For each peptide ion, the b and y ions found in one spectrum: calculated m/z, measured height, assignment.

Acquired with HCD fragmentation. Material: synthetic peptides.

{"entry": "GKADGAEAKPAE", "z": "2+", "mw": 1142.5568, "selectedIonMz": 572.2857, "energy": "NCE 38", "msms": [[148.060, 43, "y1"], [186.124, 55, "b2"], [219.098, 24, "y2"], [257.161, 16, "b3"], [316.150, 100, "y3"], [444.245, 18, "y4"], [515.282, 16, "y5"], [644.325, 28, "y6"], [772.384, 23, "y8"], [887.411, 21, "y9"]]}

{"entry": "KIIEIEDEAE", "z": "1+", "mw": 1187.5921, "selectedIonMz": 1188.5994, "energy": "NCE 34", "msms": [[148.060, 15, "y1"], [219.098, 18, "y2"], [242.186, 29, "b2"], [355.270, 79, "b3"], [484.313, 100, "b4"], [597.397, 100, "b5"], [726.440, 49, "b6"], [841.467, 42, "b7"], [970.509, 18, "b8"]]}

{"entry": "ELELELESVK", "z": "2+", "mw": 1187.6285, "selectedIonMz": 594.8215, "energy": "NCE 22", "msms": [[147.113, 14, "y1"], [243.134, 50, "b2"], [246.181, 5, "y2"], [333.213, 31, "y3"], [352.695, 1, "y6++"], [372.177, 23, "b3"], [409.237, 11, "y7++"], [462.256, 40, "y4"], [473.758, 14, "y8++"], [485.261, 5, "b4"], [530.300, 6, "y9++"], [575.340, 85, "y5"], [614.303, 5, "b5"], [704.383, 100, "y6"], [727.387, 3, "b6"], [817.467, 63, "y7"], [856.430, 2, "b7"], [943.462, 1, "b8"], [946.509, 56, "y8"], [1042.530, 1, "b9"], [1059.593, 1, "y9"]]}

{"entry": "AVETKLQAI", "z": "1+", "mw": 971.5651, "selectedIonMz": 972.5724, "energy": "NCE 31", "msms": [[171.113, 31, "b2"], [300.155, 34, "b3"], [401.203, 54, "b4"], [529.298, 23, "b5"], [572.377, 16, "y5"], [642.382, 100, "b6"], [673.424, 18, "y6"], [770.441, 49, "b7"], [802.467, 6, "y7"], [841.478, 32, "b8"]]}

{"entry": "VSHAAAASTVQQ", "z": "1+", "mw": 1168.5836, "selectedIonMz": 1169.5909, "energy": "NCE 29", "msms": [[275.135, 12, "y2"], [324.167, 18, "b3"], [374.203, 3, "y3"], [395.204, 31, "b4"], [466.241, 50, "b5"], [475.251, 2, "y4"], [537.278, 79, "b6"], [562.283, 4, "y5"], [608.315, 100, "b7"], [633.320, 5, "y6"], [695.347, 43, "b8"], [704.357, 4, "y7"], [775.394, 9, "y8"], [796.395, 24, "b9"], [846.432, 4, "y9"], [895.463, 43, "b10"], [983.490, 19, "y10"], [1023.522, 51, "b11"], [1070.522, 6, "y11"]]}

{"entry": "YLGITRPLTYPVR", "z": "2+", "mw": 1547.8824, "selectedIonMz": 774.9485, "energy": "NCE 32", "msms": [[175.119, 100, "y1"], [277.155, 28, "b2"], [334.176, 37, "b3"], [371.240, 15, "y3"], [423.248, 4, "y7++"], [447.260, 5, "b4"], [501.298, 5, "y8++"], [534.303, 13, "y4"], [548.308, 3, "b5"], [551.822, 6, "y9++"], [635.351, 6, "y5"], [636.875, 8, "y11++"], [638.358, 4, "b11++"], [693.417, 5, "y12++"], [704.409, 27, "b6"], [748.435, 4, "y6"], [801.462, 4, "b7"], [845.488, 94, "y7"], [914.546, 4, "b8"], [1015.594, 13, "b9"], [1178.657, 43, "b10"], [1374.778, 36, "b12"]]}

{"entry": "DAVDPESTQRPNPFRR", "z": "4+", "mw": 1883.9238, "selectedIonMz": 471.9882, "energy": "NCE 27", "msms": [[175.119, 3, "y1"], [187.071, 17, "b2"], [286.140, 4, "b3"], [393.722, 1, "y6++"], [401.167, 2, "b4"], [420.230, 3, "y10+++"], [463.244, 4, "y11+++"], [495.595, 100, "y12+++"], [533.938, 44, "y13+++"], [535.802, 1, "y8++"], [566.961, 19, "y14+++"], [586.326, 3, "y9++"], [590.640, 1, "y15+++"], [629.842, 11, "y10++"], [694.363, 6, "y11++"], [742.889, 8, "y12++"], [800.403, 1, "y13++"]]}

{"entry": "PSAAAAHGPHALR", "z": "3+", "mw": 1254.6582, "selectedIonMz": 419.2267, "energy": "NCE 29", "msms": [[175.119, 7, "y1"], [185.092, 14, "b2"], [248.653, 4, "y4++"], [256.129, 4, "b3"], [297.180, 4, "y5++"], [303.653, 5, "b7++"], [325.690, 14, "y6++"], [332.164, 7, "b8++"], [359.240, 6, "y3"], [394.220, 31, "y7++"], [398.203, 3, "b5"], [429.738, 15, "y8++"], [465.257, 20, "y9++"], [500.775, 26, "y10++"], [536.294, 53, "y11++"], [579.810, 100, "y12++"], [593.352, 16, "y5"], [650.373, 34, "y6"], [787.432, 14, "y7"], [858.469, 5, "y8"]]}

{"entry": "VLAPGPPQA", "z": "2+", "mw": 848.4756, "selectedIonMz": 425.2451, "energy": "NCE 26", "msms": [[213.160, 100, "b2"], [284.197, 30, "b3"], [315.166, 19, "y3"], [412.219, 29, "y4"], [438.271, 36, "b5"], [469.241, 13, "y5"], [535.324, 26, "b6"], [566.293, 61, "y6"], [632.377, 21, "b7"], [637.330, 48, "y7"]]}

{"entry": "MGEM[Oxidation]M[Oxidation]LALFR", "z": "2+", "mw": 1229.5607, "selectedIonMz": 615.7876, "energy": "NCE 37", "msms": [[175.119, 42, "y1"], [189.069, 32, "b2"], [318.112, 27, "b3"], [322.187, 41, "y2"], [383.718, 3, "y6++"], [435.271, 51, "y3"], [457.235, 8, "y7++"], [465.147, 6, "b4"], [506.309, 100, "y4"], [550.267, 1, "y9++"], [612.183, 2, "b5"], [619.393, 67, "y5"], [725.267, 1, "b6"], [766.428, 19, "y6"], [796.304, 1, "b7"], [913.463, 4, "y7"], [1042.506, 1, "y8"], [1099.527, 3, "y9"]]}

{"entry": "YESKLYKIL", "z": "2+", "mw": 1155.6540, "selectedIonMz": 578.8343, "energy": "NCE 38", "msms": [[132.102, 40, "y1"], [245.186, 60, "y2"], [293.113, 100, "b2"], [373.281, 36, "y3"], [380.145, 23, "b3"], [508.240, 29, "b4"], [513.287, 15, "b8++"], [536.344, 29, "y4"], [621.324, 99, "b5"], [784.388, 62, "b6"], [864.555, 19, "y7"], [912.483, 11, "b7"]]}

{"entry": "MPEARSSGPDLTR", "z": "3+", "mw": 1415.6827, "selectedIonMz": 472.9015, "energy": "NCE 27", "msms": [[175.119, 1, "y1"], [229.101, 1, "b2"], [276.167, 1, "y2"], [293.144, 1, "b5++"], [301.169, 2, "y5++"], [329.680, 1, "y6++"], [358.143, 1, "b3"], [389.251, 3, "y3"], [408.687, 1, "b8++"], [494.762, 1, "y9++"], [504.278, 1, "y4"], [514.727, 1, "b10++"], [530.281, 13, "y10++"], [594.802, 23, "y11++"], [601.330, 1, "y5"], [643.328, 100, "y12++"], [658.352, 1, "y6"], [745.384, 1, "y7"], [759.345, 1, "b7"], [816.367, 1, "b8"], [832.416, 1, "y8"], [1028.447, 1, "b10"]]}

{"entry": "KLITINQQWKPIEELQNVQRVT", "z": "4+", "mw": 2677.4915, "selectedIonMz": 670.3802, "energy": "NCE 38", "msms": [[120.066, 47, "y1"], [242.186, 9, "b2"], [355.270, 26, "b3"], [375.235, 24, "y3"], [456.318, 8, "b4"], [503.294, 85, "y4"], [569.402, 15, "b5"], [602.362, 46, "y5"], [612.352, 8, "b15+++"], [683.445, 11, "b6"], [716.405, 100, "y6"], [844.464, 28, "y7"], [861.483, 21, "b14++"], [939.562, 20, "b8"], [1125.641, 16, "b9"]]}